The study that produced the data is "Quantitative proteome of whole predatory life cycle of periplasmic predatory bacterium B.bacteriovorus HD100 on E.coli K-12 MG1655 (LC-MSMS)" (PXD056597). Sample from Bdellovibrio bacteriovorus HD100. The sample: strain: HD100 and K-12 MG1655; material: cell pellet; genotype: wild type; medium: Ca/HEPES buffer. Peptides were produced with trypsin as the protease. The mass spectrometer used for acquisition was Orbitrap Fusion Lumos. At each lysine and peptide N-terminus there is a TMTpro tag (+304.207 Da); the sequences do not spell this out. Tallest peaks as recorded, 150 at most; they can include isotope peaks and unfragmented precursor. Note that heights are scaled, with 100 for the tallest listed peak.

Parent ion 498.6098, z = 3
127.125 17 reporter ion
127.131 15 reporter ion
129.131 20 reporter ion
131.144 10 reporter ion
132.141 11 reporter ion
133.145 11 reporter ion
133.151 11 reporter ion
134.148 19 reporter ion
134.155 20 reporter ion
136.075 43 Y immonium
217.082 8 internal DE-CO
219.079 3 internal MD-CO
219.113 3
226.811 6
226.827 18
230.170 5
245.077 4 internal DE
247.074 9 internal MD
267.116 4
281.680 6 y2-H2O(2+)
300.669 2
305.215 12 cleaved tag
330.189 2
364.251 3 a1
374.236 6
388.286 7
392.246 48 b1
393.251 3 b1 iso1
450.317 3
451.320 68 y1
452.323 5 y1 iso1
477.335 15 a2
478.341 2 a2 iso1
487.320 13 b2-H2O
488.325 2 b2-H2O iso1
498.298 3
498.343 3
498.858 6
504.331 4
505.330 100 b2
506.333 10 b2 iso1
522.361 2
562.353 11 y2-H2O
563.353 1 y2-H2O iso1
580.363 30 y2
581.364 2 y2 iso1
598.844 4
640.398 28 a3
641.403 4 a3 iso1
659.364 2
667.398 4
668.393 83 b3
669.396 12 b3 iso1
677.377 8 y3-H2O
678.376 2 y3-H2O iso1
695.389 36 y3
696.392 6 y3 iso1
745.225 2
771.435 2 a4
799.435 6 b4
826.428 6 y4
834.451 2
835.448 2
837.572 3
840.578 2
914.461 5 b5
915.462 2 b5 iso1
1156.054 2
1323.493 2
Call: SLYMDEK 99%
Modified residues: only the fixed ones
Bonds covered: 6 of 6
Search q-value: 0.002
Source protein: Putative formiminoglutamase (Bd1603, Q6MMM4)
Protein positions: 248-254
Species: Bdellovibrio bacteriovorus
Neutral mass: 1492.808 Da
Order not fixed by the main ion series: none